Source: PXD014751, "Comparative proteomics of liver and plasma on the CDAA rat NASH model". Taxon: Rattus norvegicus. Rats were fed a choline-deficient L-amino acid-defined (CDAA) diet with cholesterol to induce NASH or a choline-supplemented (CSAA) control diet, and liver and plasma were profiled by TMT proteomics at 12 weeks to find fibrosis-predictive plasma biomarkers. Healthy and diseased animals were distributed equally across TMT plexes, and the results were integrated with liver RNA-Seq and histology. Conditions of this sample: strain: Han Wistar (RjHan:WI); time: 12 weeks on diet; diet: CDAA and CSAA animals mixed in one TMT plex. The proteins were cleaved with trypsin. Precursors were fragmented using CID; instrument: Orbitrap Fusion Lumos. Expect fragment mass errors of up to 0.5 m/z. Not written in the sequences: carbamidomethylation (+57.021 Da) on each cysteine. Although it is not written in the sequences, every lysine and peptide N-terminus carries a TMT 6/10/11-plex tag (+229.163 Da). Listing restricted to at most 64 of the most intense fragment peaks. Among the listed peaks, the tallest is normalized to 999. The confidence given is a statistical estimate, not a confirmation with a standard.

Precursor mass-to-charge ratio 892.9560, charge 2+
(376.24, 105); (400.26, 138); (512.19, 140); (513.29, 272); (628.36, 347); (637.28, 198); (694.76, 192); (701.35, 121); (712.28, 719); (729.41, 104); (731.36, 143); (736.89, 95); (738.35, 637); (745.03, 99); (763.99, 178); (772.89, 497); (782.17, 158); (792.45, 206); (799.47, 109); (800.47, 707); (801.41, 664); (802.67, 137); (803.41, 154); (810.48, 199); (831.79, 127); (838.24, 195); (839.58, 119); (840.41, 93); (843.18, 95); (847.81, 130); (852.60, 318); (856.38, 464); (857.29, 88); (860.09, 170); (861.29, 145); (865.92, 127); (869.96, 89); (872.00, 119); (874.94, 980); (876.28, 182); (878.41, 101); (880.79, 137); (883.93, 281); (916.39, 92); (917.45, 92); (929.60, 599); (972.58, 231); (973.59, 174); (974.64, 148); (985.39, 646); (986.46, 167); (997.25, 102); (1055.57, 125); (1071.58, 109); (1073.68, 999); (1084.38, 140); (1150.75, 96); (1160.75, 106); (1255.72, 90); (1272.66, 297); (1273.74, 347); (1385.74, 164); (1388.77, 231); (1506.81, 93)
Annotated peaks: 512.19 -> y5 | 712.28 -> y7 +SL | 799.47 -> y8 +S | 856.38 -> y9 +G | 985.39 -> y10 +E | 1084.38 -> y11 +V | 1272.66 -> y13 +ST | 1385.74 -> y14 +I | 400.26 -> b2 +AV | 513.29 -> b3 +I | 701.35 -> b5 +ST | 800.47 -> b6 +V | 929.60 -> b7 +E | 1073.68 -> b9 +GS | 1160.75 -> b10 +S | 1273.74 -> b11 +L | 1388.77 -> b12 +D | 1055.57 -> b9-H2O | 1255.72 -> b11-H2O | 883.93 -> precursor-H2O(2+) | 857.29 -> y9 M+1 | 986.46 -> y10 M+1
Matches:
* AVISTVEGSSLDSSGF | firm
Modifications: only the fixed ones; Monoisotopic mass: 1783.9043 Da; Explained intensity: 45%; Bonds covered: 10 of 15; Observed mass: 1783.897 Da; Specificity: one end was not made by the enzyme; Order not fixed by the main ion series: A1-V2, S4-T5, S13-F16